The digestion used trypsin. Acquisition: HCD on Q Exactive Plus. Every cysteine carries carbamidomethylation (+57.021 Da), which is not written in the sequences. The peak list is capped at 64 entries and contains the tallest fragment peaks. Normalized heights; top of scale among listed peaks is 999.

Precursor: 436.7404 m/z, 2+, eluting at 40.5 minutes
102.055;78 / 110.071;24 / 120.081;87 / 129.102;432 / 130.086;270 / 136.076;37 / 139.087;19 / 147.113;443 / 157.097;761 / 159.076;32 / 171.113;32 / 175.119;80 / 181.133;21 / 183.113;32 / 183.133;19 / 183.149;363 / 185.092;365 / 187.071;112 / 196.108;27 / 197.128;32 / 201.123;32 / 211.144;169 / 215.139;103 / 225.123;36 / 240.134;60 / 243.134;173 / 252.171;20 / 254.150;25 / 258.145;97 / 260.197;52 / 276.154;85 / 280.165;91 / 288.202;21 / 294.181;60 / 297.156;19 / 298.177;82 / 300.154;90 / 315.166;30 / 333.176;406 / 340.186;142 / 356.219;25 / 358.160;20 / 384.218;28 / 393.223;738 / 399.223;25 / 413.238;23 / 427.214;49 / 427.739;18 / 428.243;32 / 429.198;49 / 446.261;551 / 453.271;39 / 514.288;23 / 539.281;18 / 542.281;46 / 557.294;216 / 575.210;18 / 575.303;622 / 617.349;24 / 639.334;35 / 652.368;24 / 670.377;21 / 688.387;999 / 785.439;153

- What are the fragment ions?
  147.113 is y1, 276.154 is y2, 333.176 is y3, 446.261 is y4, 575.303 is y5, 688.387 is y6, 785.439 is y7, 393.223 is y7^2, 185.092 is b2, 298.177 is b3, 427.214 is b4, 129.102 is y1-H2O, 130.086 is y1-NH3, 258.145 is y2-H2O, 315.166 is y3-H2O, 557.294 is y5-H2O, 670.377 is y6-H2O, 384.218 is y7-H2O^2, 280.165 is b3-H2O, 157.097 is a2, 399.223 is a4, 427.739 is p-H2O^2, 159.076 is int(GE-CO), 171.113 is int(LG), 183.149 is int(PL-CO), 187.071 is int(GE), 211.144 is int(PL), 215.139 is int(LE-CO), 225.123 is int(LE-H2O), 243.134 is int(LE), 300.154 is int(ELG), 340.186 is int(PLE), 356.219 is int(LEL), 413.238 is int(LELG), 429.198 is int(ELGE), 453.271 is int(PLEL), 639.334 is int(PLELGE), 102.055 is imm(E)

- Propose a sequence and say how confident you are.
  SPLELGEK 99%

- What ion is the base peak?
  It is y6 at m/z 688.387: the last 6 residues (LELGEK), charge 1+.

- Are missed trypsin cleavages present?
  Missed sites: 0.